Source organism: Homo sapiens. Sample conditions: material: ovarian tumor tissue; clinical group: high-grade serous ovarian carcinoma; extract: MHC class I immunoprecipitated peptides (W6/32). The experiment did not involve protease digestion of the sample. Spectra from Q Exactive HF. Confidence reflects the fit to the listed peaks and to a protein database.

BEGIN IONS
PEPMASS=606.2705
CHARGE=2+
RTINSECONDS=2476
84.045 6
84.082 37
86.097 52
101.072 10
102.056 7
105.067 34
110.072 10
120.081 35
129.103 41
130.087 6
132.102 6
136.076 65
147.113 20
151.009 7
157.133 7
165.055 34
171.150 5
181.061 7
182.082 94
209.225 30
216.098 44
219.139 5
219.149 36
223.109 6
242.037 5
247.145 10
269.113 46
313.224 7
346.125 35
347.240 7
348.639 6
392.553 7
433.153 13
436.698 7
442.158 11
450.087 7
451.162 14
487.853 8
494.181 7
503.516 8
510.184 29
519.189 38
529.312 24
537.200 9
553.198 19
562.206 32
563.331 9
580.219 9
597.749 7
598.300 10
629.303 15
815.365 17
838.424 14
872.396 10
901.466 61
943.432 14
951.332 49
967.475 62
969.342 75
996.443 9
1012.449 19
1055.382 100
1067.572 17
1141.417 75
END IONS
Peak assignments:
y1 182.082
y2 269.113
y8 996.443
b2 216.098
b5 629.303
b7 872.396
b7²⁺ 436.698
b8 943.432
y7-H2O 815.365
b9-H2O 1012.449
Imm-E-H2O 84.045
Imm-L/I 86.097
Imm-Q 101.072
Imm-E 102.056
Imm-H 110.072
Imm-Y 136.076
Proposed peptides:
1. SQYLHENASY (99%)
Molecular formula: C53H74N14O19
Precursor mass error: +0.8 ppm
Matched intensity: 28%
Measured neutral mass: 1210.526 Da